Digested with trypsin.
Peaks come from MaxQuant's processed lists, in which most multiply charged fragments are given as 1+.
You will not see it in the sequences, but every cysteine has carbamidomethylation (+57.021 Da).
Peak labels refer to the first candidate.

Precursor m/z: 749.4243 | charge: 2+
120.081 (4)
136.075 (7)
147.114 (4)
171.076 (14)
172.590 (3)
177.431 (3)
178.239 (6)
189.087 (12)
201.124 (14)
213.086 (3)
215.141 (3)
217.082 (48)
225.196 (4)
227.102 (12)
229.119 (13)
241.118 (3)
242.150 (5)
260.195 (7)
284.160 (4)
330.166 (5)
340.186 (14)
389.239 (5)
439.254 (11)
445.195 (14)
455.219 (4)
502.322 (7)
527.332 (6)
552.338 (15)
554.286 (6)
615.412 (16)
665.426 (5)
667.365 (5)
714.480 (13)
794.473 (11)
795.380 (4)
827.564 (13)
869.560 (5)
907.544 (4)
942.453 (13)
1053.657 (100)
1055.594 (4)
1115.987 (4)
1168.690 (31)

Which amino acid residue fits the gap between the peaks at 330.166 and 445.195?
A difference of 115.029 is observed; it matches aspartate (D), residue mass 115.027.

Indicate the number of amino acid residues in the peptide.
13 residues.

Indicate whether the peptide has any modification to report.
None to report.

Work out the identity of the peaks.
- y1, 147.114
- y2, 260.195
- y3, 389.239
- y4, 502.322
- y5, 615.412
- y6, 714.480
- y7, 827.564
- y9, 1053.657
- y9²⁺, 527.332
- y10, 1168.690
- b2, 217.082
- b3, 330.166
- b4, 445.195
- a2, 189.087
- int. DL-CO, 201.124
- int. DP, 213.086
- int. PE, 227.102
- int. DL, 229.119
- int. PEL, 340.186
- int. PELV, 439.254
- int. PELVL, 552.338
- int. PELVLI, 665.426

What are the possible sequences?
TDLDPELVLIELK (prob. 0.99)